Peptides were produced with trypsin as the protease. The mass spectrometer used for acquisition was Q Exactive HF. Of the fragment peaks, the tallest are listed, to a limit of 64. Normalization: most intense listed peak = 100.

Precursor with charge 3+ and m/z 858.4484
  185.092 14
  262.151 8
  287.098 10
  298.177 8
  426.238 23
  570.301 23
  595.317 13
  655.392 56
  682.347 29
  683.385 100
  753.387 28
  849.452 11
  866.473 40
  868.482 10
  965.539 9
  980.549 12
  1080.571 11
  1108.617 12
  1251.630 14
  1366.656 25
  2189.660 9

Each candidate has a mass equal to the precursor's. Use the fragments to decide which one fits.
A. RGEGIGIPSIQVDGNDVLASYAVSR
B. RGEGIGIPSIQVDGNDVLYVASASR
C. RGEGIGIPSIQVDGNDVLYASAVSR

Which one? A, RGEGIGIPSIQVDGNDVLASYAVSR.

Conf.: 0.99
Fragment matches: 262.151 y2; 595.317 y5; 682.347 y6; 753.387 y7; 866.473 y8; 965.539 y9; 1080.571 y10; 1251.630 y12; 1366.656 y13; 570.301 b6; 683.385 b7; 980.549 b10; 1108.617 b11; 849.452 b9-H2O; 655.392 a7; 185.092 internal PS; 287.098 internal DGN; 298.177 internal IPS